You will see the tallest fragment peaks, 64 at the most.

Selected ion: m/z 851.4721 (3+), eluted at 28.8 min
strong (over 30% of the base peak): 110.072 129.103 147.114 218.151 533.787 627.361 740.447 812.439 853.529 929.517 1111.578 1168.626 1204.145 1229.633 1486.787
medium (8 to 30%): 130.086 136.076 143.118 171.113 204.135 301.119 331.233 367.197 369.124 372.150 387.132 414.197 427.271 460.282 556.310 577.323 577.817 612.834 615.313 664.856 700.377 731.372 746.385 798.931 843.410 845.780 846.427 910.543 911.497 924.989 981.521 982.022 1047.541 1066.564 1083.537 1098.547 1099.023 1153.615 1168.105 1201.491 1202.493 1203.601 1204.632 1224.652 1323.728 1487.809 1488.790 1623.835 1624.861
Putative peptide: RAGVTAAIIGQDAVYHPQLMEIAK - 90%
PTMs: none
Formula: C113H186N32O33S
Monoisotopic mass: 2551.3581 Da
Matched intensity: 72%
Protein match: Branched-chain amino acid ABC transporter substrate-binding protein (C3Y92_19645, A0A4P6HPU2)
Fragment ions: imm H = 110.072 | y1-H2O = 129.103 | y1-NH3 = 130.086 | imm Y = 136.076 | internal-IG-CO = 143.118 | y1 = 147.114 | internal-IG = 171.113 | y2 = 218.151 | y3 = 331.233 | internal-GQDA = 372.150 | internal-IGQD = 414.197 | b9++ = 427.271 | y4 = 460.282 | y9++ = 533.787 | b6 = 556.310 | b12++ = 577.323 | b13++ = 612.834 | y10++ = 615.313 | b7 = 627.361 | y11++ = 664.856 | y12++ = 700.377 | b8 = 740.447 | b16++ = 812.439 | prec-NH3+++ = 845.780 | b9 = 853.529 | b10 = 910.543 | y8-H2O = 911.497 | b18++ = 924.989 | y8 = 929.517 | b19++ = 981.521 | b19++ isotope = 982.022 | y9 = 1066.564 | b21++ = 1111.578 | b12 = 1153.615 | b22++ = 1168.105 | b13 = 1224.652 | y10 = 1229.633 | b14 = 1323.728 | b15 = 1486.787 | b16 = 1623.835

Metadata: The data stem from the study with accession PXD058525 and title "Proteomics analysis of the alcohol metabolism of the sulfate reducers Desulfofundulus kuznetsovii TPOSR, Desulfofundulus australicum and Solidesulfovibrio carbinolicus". Proteins were cut into peptides with trypsin. Mass spectrometer Orbitrap Exploris 480, fragmentation HCD.